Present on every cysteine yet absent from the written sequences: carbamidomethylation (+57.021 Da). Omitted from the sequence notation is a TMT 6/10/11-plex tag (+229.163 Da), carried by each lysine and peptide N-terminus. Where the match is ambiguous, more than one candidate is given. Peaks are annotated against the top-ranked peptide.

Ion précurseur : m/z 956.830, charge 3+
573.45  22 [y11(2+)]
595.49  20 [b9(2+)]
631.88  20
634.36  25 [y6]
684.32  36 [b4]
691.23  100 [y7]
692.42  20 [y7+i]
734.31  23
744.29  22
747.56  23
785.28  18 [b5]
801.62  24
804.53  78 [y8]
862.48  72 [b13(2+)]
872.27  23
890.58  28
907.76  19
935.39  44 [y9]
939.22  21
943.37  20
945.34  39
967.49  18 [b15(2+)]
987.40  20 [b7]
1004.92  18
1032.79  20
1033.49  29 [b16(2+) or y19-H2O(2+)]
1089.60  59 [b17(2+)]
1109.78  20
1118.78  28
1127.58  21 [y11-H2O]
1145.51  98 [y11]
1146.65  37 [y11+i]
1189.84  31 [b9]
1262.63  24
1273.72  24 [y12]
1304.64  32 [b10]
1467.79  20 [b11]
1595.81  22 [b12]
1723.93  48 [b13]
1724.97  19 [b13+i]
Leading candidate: LDLITSDMADYQQPLMIGTGTVTR (0.99)
Modifications: only the fixed ones
Elemental formula: C121[13C]4H207N30[15N]O41S2
Monoisotopic mass: 2867.4612 Da
Share of listed intensity explained: 71%
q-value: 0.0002
Taxon: Homo sapiens
Precursor neutral mass: 2867.468 Da

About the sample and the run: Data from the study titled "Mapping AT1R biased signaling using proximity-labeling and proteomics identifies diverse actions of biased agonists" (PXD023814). The analysed material came from Homo sapiens. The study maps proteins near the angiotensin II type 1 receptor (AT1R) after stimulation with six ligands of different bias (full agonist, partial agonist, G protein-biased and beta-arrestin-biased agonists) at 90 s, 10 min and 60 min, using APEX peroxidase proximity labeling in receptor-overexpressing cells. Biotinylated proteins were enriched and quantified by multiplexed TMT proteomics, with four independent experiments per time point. Digestion protease: trypsin. Fragmented by CID. Low-resolution MS/MS; allow 0.5 m/z on fragment masses.